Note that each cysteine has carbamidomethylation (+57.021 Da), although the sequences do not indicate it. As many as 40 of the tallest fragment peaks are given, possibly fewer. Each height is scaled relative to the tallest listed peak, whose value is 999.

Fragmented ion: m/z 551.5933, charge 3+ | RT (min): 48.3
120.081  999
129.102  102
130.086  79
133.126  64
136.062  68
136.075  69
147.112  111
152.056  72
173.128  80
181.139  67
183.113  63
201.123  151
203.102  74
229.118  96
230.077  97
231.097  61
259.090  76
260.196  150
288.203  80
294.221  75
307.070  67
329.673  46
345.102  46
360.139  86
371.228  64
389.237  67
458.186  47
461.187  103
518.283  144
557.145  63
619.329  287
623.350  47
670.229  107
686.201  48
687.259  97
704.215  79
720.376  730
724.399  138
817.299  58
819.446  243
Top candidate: IDNDGDGFVTTEELK (0.99)
Theoretical neutral mass: 1651.7577 Da | Precursor mass error: +0.2 ppm | Bonds covered: 10 of 14 | Protein match: Reticulocalbin-1 (RCN1, Q15293) | Neutral mass: 1651.758 Da
Fragment matches:
* 120.08 = F immonium
* 129.10 = y1-H2O
* 130.09 = y1-NH3
* 147.11 = y1
* 201.12 = a2
* 203.10 = internal-TT
* 229.12 = b2
* 230.08 = internal-DN
* 231.10 = internal-TE
* 259.09 = internal-EE
* 260.20 = y2
* 345.10 = internal-DND
* 360.14 = internal-TEE
* 371.23 = y3-H2O
* 389.24 = y3
* 458.19 = b4
* 461.19 = internal-TTEE
* 518.28 = y4
* 619.33 = y5
* 670.23 = b7-NH3
* 687.26 = b7
* 720.38 = y6
* 817.30 = b8-NH3
* 819.45 = y7

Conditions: The biological source of the sample is Homo sapiens. Experimental condition: strain: HCA2-hTert; material: primary fibroblasts; genotype: ATG5 knockout; treatment: heavy SILAC labeling (13C6 Arg, 13C6 Lys); time: 4 days of labeling; medium: SILAC MEM with 15% dialyzed FBS; setting: confluent quiescent culture; fraction: 1. Digestion enzyme: trypsin. Acquired with HCD fragmentation.